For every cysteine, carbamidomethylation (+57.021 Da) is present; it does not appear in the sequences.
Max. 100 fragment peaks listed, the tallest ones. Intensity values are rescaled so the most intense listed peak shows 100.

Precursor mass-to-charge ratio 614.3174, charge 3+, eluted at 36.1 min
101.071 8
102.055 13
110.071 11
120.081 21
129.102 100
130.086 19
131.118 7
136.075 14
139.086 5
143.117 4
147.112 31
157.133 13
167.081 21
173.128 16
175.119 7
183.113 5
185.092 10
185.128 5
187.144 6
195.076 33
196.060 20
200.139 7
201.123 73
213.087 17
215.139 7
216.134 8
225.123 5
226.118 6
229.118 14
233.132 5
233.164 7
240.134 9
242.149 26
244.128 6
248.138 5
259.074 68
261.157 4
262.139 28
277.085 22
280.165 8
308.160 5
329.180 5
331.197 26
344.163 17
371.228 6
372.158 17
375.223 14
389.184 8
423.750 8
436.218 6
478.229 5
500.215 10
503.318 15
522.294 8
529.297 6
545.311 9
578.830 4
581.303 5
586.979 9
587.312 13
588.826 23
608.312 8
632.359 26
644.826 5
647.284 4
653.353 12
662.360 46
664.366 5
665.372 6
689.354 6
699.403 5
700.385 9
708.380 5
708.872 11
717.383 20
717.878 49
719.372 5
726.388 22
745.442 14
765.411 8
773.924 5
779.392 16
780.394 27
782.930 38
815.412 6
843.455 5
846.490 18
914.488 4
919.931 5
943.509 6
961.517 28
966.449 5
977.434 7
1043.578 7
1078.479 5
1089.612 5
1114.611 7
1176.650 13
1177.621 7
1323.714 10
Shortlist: {"EM[Oxidation]IQFSKDTLEKIDK": 0.99}
Mods: oxidation on M2
Mass error: +0.8 ppm
Bonds covered: 13 of 14
Protein's organism: Homo sapiens
Precursor neutral mass: 1839.930 Da
Ion assignments: 101.071 is Imm-Q; 102.055 is a1; 120.081 is Imm-F; 129.102 is y1-H2O; 130.086 is y1-NH3; 147.112 is y1; 187.144 is int TL-CO; 201.123 is int ID-CO; 213.087 is b2-CH4SO; 215.139 is int TL; 216.134 is int SK; 229.118 is int ID; 242.149 is int IQ; 244.128 is y2-H2O; 259.074 is b2-H2O; 262.139 is y2; 277.085 is b2; 371.228 is int LEK; 372.158 is b3-H2O; 375.223 is y3; 389.184 is int M[Oxidation]IQ; 423.750 is y7(2+); 478.229 is int FSKD; 500.215 is b4-H2O; 503.318 is y4; 545.311 is y9(2+); 588.826 is y10(2+); 608.312 is prec-H2O(3+); 632.359 is y5; 647.284 is b5-H2O; 653.353 is y11-H2O(2+); 662.360 is y11(2+); 717.383 is y12-H2O(2+); 717.878 is y12-NH3(2+); 726.388 is y12(2+); 745.442 is y6; 773.924 is y13-H2O(2+); 782.930 is y13(2+); 846.490 is y7; 943.509 is y8-H2O; 961.517 is y8; 977.434 is b8-H2O; 1078.479 is b9-H2O; 1089.612 is y9; 1176.650 is y10; 1323.714 is y11

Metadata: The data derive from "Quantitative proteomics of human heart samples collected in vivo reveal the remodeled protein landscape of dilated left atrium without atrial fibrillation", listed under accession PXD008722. The sample was sourced from Homo sapiens. Digestion was done with trypsin. Instrument: Q Exactive, HCD.